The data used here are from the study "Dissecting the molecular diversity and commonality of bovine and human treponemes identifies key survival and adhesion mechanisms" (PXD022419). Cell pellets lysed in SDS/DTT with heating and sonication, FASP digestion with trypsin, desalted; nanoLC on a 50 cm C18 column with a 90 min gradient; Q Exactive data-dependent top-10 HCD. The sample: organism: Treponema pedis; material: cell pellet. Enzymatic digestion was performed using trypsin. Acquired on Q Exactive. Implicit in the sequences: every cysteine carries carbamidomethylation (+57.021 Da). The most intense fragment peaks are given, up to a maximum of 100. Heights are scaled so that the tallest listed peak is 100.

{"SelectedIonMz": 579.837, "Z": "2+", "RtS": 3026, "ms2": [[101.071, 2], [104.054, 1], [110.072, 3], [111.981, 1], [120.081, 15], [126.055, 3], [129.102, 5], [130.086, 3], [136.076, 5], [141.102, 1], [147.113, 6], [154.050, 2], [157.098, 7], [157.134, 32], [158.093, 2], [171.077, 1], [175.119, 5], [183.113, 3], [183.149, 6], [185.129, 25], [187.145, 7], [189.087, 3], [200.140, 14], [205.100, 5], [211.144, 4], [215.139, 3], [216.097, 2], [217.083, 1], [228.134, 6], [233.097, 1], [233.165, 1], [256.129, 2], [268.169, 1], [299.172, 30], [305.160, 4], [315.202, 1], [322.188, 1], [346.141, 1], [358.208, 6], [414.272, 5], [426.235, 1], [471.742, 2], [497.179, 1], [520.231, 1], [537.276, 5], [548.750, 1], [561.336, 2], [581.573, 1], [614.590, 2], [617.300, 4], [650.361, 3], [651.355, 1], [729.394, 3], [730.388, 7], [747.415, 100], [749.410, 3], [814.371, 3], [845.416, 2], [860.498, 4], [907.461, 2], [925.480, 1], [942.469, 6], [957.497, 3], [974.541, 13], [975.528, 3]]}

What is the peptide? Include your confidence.
AINIPLSQFR
Conf.: near certain
Close rivals: none found

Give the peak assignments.
101.07 = Q immonium; 120.08 = F immonium; 157.13 = a2; 158.09 = y1-17; 175.12 = y1; 183.15 = IP-28 internal; 185.13 = b2; 200.14 = IN-28 internal; 211.14 = IP internal; 216.10 = SQ internal; 228.13 = IN internal; 299.17 = b3; 305.16 = y2-17; 322.19 = y2; 426.24 = PLSQ internal; 537.28 = y4; 650.36 = y5; 730.39 = y6-17; 747.42 = y6; 860.50 = y7; 974.54 = y8

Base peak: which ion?
Assignment for m/z 747.415: y6, i.e. the last 6 residues (PLSQFR), charge 1+.

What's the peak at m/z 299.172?
At m/z 299.172: b3, corresponding to the first 3 residues (AIN), charge 1+.